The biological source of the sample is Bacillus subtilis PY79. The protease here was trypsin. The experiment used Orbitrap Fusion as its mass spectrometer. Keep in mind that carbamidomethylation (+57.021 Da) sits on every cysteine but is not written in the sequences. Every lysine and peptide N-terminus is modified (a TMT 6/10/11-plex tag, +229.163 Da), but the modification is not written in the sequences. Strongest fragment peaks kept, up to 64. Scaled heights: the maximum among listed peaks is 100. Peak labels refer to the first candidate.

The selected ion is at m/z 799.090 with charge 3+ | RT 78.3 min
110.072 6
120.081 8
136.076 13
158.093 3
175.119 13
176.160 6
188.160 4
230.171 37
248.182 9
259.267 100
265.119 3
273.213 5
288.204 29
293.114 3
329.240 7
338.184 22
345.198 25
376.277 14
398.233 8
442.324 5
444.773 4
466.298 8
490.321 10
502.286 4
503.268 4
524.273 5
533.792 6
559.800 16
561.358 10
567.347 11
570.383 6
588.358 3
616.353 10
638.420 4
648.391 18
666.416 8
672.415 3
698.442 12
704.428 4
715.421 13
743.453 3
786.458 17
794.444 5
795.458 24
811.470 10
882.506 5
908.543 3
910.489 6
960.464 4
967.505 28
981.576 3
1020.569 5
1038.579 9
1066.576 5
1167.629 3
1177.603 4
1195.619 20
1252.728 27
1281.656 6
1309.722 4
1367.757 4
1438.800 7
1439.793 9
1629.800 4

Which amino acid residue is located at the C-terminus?
That is lysine (K).

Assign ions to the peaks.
{"110.072": "Imm-H", "120.081": "Imm-F", "136.076": "Imm-Y", "230.171": "tag ion", "329.240": "b(1)", "338.184": "HTV internal", "376.277": "y(1)", "398.233": "b(5)(2+)", "466.298": "b(2)", "490.321": "y(2)", "533.792": "b(8)(2+)", "561.358": "y(3)", "567.347": "b(3)", "638.420": "a(4)", "648.391": "y(4)", "666.416": "b(4)", "795.458": "b(5)", "908.543": "y(6)", "910.489": "b(6)", "967.505": "b(7)", "1020.569": "y(7)-NH3", "1038.579": "a(8)", "1066.576": "b(8)", "1167.629": "a(9)", "1177.603": "b(9)-H2O", "1195.619": "b(9)"}

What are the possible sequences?
VHTVEN[Deamidated]GVEYELFSANK
Reliability: very strong

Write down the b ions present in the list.
b1, b2, b3, b4, b5, b6, b7, b8 and b9.

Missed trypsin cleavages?
Missed cleavages: none.

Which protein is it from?
Putative teichuronic acid biosynthesis glycosyltransferase TuaH (tuaH, O32267), residues 192 to 208.